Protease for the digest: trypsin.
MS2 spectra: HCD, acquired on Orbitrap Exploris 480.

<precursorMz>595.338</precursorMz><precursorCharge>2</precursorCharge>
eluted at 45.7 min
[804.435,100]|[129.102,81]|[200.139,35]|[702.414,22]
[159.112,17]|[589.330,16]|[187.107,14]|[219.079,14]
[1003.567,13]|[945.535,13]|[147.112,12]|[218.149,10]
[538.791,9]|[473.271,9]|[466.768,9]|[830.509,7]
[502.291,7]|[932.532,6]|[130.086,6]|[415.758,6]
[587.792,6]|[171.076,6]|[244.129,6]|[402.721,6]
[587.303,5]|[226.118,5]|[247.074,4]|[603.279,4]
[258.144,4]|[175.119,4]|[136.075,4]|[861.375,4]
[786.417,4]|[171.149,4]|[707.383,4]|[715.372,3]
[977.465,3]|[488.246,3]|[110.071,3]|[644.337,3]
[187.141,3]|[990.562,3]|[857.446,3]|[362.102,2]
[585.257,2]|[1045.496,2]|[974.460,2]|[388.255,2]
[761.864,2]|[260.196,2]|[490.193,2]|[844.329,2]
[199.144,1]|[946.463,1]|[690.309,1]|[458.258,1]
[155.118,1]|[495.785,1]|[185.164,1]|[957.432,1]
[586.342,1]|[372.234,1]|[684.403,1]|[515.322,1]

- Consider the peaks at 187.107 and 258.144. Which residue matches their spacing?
  The gap amounts to 71.037; the matching residue is alanine (A) at residue mass 71.037.

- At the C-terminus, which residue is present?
  Arginine [R].

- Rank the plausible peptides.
    SVAKPSNFLAR (prob. 99%)

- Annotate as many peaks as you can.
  {"175.119": "y1", "707.383": "y6", "804.435": "y7", "402.721": "y7++", "932.532": "y8", "466.768": "y8++", "1003.567": "y9", "502.291": "y9++", "187.107": "b2", "258.144": "b3", "786.417": "y7-H2O", "458.258": "y8-NH3++", "159.112": "a2"}
Probably mixed in: DMDKLSNGLAK [z=2] - y1 147.112, y2 218.149, b2 247.074, b3 362.102, y4 388.255, b4 490.193, y6 589.330, b5 603.279, b6 690.309, y7 702.414, y8 830.509, b8 861.375, y9 945.535, b9 974.460, b10 1045.496